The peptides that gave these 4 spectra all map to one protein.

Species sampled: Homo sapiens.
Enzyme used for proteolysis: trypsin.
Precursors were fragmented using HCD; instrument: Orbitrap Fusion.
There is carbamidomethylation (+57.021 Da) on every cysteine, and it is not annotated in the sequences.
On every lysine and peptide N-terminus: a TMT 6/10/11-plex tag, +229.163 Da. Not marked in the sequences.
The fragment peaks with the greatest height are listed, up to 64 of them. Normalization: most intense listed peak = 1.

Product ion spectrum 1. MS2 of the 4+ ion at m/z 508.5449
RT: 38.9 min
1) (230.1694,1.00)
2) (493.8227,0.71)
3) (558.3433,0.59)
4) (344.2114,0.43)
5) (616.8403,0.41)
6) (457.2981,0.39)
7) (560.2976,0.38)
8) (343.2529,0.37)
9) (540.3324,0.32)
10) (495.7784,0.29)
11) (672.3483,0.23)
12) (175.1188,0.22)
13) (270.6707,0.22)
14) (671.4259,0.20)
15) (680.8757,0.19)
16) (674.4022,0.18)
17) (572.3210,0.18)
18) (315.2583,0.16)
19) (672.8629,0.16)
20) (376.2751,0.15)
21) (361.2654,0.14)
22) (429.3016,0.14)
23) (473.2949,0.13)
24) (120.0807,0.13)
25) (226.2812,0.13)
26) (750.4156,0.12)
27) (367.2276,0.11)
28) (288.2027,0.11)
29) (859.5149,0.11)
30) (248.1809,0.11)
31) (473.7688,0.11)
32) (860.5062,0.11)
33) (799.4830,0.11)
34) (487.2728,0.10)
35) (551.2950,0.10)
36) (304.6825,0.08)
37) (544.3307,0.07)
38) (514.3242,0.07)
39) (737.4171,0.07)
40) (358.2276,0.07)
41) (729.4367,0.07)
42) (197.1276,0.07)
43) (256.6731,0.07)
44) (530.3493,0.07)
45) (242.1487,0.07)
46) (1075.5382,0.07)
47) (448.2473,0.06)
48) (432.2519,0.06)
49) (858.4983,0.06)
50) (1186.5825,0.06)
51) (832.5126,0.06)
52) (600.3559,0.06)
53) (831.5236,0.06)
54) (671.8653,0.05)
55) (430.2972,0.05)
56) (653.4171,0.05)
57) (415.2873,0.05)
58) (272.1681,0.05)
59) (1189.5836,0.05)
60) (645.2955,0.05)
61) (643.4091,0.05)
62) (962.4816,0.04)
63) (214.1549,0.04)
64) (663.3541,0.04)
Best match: NLTLQLEQESNKR
Confidence in the match: almost certain
Assignments: 230.1694 [intact tag], 558.3433 [b3], 344.2114 [b1], 616.8403 [y8^2+], 457.2981 [b2], 560.2976 [y7^2+], 540.3324 [b3-H2O], 495.7784 [y6^2+], 175.1188 [y1], 671.4259 [b4], 680.8757 [y9^2+], 429.3016 [a2], 367.2276 [y4^2+], 799.4830 [b5], 551.2950 [y7-H2O^2+], 737.4171 [y10^2+], 530.3493 [a3], 242.1487 [internal LQ], 671.8653 [y9-H2O^2+], 653.4171 [b4-H2O], 214.1549 [internal LQ-CO]

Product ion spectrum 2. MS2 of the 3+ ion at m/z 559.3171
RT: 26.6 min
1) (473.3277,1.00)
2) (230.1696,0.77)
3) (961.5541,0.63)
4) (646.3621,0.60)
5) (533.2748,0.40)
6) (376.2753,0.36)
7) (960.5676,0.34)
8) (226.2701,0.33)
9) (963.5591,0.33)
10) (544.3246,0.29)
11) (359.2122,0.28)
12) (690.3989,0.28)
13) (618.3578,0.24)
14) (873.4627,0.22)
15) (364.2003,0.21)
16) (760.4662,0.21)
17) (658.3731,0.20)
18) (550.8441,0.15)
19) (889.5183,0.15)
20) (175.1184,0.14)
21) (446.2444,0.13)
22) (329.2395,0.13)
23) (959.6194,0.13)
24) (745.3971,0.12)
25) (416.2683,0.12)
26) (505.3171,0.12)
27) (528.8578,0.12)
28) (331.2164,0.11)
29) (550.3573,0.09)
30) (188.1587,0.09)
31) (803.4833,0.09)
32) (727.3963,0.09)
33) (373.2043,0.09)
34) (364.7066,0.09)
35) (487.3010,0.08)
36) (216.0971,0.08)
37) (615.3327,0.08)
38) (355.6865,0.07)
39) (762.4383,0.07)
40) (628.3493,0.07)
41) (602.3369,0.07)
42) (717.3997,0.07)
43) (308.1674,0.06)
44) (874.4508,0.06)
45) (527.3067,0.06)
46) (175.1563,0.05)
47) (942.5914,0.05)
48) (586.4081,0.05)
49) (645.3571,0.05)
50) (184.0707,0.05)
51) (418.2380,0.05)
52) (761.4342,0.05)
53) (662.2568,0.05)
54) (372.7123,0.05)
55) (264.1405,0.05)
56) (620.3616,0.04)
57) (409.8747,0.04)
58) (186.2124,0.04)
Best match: VSQNSQLANEK
Confidence in the match: almost certain
Assignments: 230.1696 [intact tag], 376.2753 [y1], 544.3246 [b3], 690.3989 [y4], 873.4627 [b6], 658.3731 [b4], 329.2395 [b1], 745.3971 [b5], 416.2683 [b2], 505.3171 [y2], 803.4833 [y5], 727.3963 [b5-H2O], 487.3010 [y2-H2O], 602.3369 [y3-NH3], 527.3067 [b3-NH3]

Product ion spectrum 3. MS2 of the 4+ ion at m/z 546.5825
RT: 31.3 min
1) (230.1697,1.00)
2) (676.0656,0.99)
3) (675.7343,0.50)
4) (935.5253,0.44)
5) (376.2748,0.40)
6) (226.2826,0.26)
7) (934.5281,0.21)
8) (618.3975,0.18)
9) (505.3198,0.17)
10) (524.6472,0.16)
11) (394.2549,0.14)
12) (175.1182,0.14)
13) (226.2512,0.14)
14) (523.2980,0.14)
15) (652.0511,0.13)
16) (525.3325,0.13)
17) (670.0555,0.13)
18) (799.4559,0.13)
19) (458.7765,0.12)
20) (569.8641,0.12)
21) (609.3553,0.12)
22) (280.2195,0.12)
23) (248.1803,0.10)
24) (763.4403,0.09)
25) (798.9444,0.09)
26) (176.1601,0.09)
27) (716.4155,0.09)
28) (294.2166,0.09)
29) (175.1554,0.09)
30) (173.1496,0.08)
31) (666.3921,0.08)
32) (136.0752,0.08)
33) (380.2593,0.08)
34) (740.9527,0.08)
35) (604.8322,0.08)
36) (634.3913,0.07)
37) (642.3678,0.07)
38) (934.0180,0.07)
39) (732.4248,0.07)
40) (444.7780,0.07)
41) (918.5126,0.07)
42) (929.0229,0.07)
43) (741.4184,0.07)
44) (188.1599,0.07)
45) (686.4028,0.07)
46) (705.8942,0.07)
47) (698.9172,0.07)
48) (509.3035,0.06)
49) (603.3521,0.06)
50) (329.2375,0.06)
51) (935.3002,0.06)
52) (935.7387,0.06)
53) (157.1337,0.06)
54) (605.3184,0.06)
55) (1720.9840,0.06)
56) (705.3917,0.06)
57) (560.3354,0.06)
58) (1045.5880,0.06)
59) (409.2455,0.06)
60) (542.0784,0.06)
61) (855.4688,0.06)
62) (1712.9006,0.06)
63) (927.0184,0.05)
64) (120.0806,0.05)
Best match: KAEEEYKLEK
Confidence in the match: almost certain
Assignments: 230.1697 [intact tag], 376.2748 [y1], 618.3975 [y3], 505.3198 [y2], 394.2549 [b3^2+], 523.2980 [b5^2+], 458.7765 [b4^2+], 569.8641 [y5^2+], 763.4403 [y8^2+], 798.9444 [y9^2+], 294.2166 [b1^2+], 136.0752 [immonium Y], 604.8322 [b6^2+], 634.3913 [y6^2+], 698.9172 [y7^2+], 603.3521 [b9^3+], 560.3354 [b8^3+], 1045.5880 [b5], 542.0784 [precursor-H2O^4+]

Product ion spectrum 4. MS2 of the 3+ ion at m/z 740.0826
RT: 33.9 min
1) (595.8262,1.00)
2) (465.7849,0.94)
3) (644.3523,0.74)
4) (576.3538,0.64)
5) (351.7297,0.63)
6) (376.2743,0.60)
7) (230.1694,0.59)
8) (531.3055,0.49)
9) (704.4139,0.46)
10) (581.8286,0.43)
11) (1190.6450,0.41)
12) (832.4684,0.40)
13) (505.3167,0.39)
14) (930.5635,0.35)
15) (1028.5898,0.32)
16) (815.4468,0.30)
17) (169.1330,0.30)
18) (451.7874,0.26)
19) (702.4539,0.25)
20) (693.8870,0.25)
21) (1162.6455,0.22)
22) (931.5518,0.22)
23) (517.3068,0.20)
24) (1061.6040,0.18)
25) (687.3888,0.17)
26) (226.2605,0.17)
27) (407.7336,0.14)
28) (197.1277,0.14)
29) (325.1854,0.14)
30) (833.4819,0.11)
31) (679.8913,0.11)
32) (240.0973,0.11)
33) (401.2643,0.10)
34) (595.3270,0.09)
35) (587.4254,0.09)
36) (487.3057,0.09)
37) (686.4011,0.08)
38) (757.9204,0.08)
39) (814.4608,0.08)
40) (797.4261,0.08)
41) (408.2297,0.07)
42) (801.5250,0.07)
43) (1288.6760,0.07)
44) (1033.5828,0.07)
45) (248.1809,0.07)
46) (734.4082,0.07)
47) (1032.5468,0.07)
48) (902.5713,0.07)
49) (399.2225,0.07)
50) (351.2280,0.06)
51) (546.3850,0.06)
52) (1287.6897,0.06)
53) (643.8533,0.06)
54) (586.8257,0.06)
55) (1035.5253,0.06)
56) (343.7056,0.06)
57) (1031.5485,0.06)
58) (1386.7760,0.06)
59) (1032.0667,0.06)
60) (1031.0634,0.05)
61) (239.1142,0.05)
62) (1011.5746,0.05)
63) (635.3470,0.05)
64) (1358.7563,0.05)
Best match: KDVEMEPVQQAEK
Confidence in the match: almost certain
Assignments: 595.8262 [b6^2+], 465.7849 [b4^2+], 644.3523 [b7^2+], 576.3538 [y3], 351.7297 [b2^2+], 376.2743 [y1], 230.1694 [intact tag], 531.3055 [b5^2+], 704.4139 [y4], 1190.6450 [b6], 832.4684 [y5], 505.3167 [y2], 930.5635 [b4], 1028.5898 [y7], 815.4468 [y5-NH3], 169.1330 [internal PV-CO], 702.4539 [b2], 693.8870 [b8^2+], 1162.6455 [a6], 1061.6040 [b5], 687.3888 [y4-NH3], 407.7336 [y5-H2O^2+], 197.1277 [internal PV], 325.1854 [internal PVQ], 401.2643 [b3^2+], 587.4254 [b1], 487.3057 [y2-H2O], 686.4011 [y4-H2O], 757.9204 [b9^2+], 814.4608 [y5-H2O], 408.2297 [y5-NH3^2+], 801.5250 [b3], 1288.6760 [y9], 734.4082 [precursor-NH3^3+], 902.5713 [a4], 1287.6897 [b7], 586.8257 [b6-H2O^2+], 343.7056 [y4-H2O^2+], 1386.7760 [b8], 635.3470 [b7-H2O^2+]

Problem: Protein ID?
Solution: Rho-associated protein kinase 1 (ROCK1, Q13464).

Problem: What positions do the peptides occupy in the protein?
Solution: VSQNSQLANEK (529-539), NLTLQLEQESNKR (771-783), KAEEEYKLEK (968-977), KDVEMEPVQQAEK (1208-1220).

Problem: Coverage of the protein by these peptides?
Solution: 47 out of 1354 residues (3%).